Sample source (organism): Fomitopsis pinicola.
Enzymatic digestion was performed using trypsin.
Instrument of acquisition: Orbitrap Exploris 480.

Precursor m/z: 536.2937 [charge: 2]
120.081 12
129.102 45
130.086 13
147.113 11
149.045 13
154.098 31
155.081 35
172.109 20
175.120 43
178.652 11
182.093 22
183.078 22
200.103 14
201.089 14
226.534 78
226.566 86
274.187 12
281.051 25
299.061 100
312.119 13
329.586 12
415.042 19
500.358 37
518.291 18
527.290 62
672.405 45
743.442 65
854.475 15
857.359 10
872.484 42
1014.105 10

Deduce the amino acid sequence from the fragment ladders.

The precursor ion (m/z 536.2937, charge 2+) has a neutral mass of 1070.573 Da.

y series | from C-terminus | start H2O + H+ (19.018):
y1 175.120: +156.102 = R
y2 274.187: +99.067 = V
y4 500.358: +226.171 = a mass that would fit L/I + L/I
y6 672.405: +172.047 = a mass that would fit D + G
y7 743.442: +71.037 = A
y8 872.484: +129.042 = E
Whole peptide (MH+) minus the last y ion: 199.10 = a mass that would fit A + Q

Putting the steps together: {199.10}EA{172.047}{226.171}VR. This is not a full sequence.

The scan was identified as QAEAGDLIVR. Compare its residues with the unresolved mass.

The gap of 199.10 is QA, calculated 199.096.
The gap of 172.047 is GD, calculated 172.048.
The gap of 226.171 is LI, calculated 226.168.
Whole peptide: calculated 1070.572 Da, measured 1070.573.

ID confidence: 99%
Fragment matches:
172.11  a2
175.12  y1
182.09  b2-H2O
183.08  b2-NH3
200.10  b2
201.09  int(AE)
274.19  y2
312.12  b3-NH3
500.36  y4
527.29  parent-H2O^2
672.41  y6
743.44  y7
854.48  y8-H2O
872.48  y8